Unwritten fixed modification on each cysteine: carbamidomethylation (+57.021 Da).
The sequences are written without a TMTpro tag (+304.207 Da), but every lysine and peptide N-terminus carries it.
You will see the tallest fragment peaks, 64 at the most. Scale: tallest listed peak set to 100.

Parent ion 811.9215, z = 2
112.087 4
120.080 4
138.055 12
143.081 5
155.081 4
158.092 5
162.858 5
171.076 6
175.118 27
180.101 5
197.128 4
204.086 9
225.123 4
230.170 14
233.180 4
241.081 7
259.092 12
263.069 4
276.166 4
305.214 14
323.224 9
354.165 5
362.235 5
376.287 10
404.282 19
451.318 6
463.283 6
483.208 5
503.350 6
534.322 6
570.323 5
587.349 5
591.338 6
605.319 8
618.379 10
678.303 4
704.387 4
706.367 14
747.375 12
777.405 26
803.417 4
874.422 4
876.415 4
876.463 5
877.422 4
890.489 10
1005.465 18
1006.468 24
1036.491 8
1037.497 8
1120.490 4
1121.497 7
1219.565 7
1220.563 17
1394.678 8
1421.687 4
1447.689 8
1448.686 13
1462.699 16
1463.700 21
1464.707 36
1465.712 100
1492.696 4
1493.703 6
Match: VVN(deam)EECPTITR
Conf.: 0.99
Alternatives: none close
Mods: deamidation on N3
Molecular formula: C62[13C]7H116N16[15N]2O24S
Theoretical neutral mass: 1621.8306 Da
Precursor mass error: -1.3 ppm
Explained intensity: 26%
Bonds covered: 8 of 10
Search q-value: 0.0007
Source protein: Adipocyte enhancer-binding protein 1 (AEBP1, Q8IUX7)
Residues: 576-586
Precursor neutral mass: 1621.828 Da
Order taken from the database: P7-I9
Peaks accounted for: 175.12 (y1) | 276.17 (y2) | 587.35 (y5) | 747.38 (y6) | 876.42 (y7) | 1005.47 (y8) | 1120.49 (y9) | 1219.57 (y10) | 404.28 (b1) | 503.35 (b2) | 618.38 (b3) | 876.46 (b5) | 1036.49 (b6) | 158.09 (y1-17) | 570.32 (y5-17) | 376.29 (a1) | 112.09 (imm. R-17) | 305.21 (whole tag) | 1037.50 (b6 isotope)

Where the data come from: This one is from Homo sapiens. The proteins had been digested by trypsin. Fragment spectra were generated by HCD and measured on Orbitrap Exploris 480.